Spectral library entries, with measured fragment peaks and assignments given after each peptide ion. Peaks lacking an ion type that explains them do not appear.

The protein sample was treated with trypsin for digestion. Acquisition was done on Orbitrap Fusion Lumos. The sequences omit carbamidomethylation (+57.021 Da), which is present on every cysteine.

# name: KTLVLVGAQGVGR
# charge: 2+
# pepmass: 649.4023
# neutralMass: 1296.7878
MZ	Intensity	annotation
175.118	21	y(1)
414.309	9	a(4)
442.303	13	b(4)
555.386	12	b(5)
644.349	75	y(7)
743.417	73	y(8)
856.502	100	y(9)
955.571	53	y(10)
1068.652	45	y(11)
1169.702	45	y(12)
Reliability: confident, 99%

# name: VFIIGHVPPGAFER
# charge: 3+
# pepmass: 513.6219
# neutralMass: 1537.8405
MZ	Intensity	annotation
175.118	29	y(1)
219.149	36	a(2)
247.144	15	b(2)
294.156	12	internal GHV
308.171	15	internal IGH
338.674	7	y(6)^2
387.200	17	y(7)^2
407.240	11	internal IGHV
421.255	13	internal IIGH
579.287	9	y(5)
639.395	5	a(6)
667.389	8	b(6)
676.341	22	y(6)
720.385	11	y(13)^2
773.393	100	y(7)
872.460	15	y(8)
1066.540	7	y(10)
Reliability: confident, 99%